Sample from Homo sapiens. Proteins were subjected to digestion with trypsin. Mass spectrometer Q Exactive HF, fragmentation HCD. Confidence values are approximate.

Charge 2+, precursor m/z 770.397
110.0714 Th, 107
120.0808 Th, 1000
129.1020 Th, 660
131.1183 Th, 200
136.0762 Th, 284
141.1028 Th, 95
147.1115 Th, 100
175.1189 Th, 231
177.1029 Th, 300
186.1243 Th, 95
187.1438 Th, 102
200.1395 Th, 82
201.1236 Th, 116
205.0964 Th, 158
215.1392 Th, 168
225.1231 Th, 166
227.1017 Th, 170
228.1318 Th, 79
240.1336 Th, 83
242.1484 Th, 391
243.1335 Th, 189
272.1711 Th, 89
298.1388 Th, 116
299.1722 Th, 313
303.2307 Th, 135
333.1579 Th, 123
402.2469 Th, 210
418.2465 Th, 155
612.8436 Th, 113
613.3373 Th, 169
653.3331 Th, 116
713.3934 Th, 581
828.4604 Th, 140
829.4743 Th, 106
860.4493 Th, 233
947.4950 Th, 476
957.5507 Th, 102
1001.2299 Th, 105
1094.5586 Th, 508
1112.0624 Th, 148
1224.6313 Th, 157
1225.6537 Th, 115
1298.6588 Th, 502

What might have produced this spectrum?
IQGFFSFPVDNLR, 99%

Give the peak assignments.
120.0808: imm F, 713.3934: y6, 1094.5586: y9, 1298.6588: y11, 947.4950: y8, 242.1484: b2, 299.1722: b3, 177.1029: GF-CO internal, 860.4493: y7, 175.1189: y1, 402.2469: y3, 225.1231: b2-NH3, 205.0964: GF internal, 333.1579: QGF internal

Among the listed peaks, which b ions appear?
b2 and b3.

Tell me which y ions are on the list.
y1, y3, y6, y7, y8, y9 and y11.

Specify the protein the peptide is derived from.
Phosphoribosyl pyrophosphate synthase-associated protein 1 (PRPSAP1, Q14558), residues 140 to 152.

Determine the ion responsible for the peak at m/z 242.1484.
It is b2 at m/z 242.1484: the first 2 residues (IQ), charge 1+.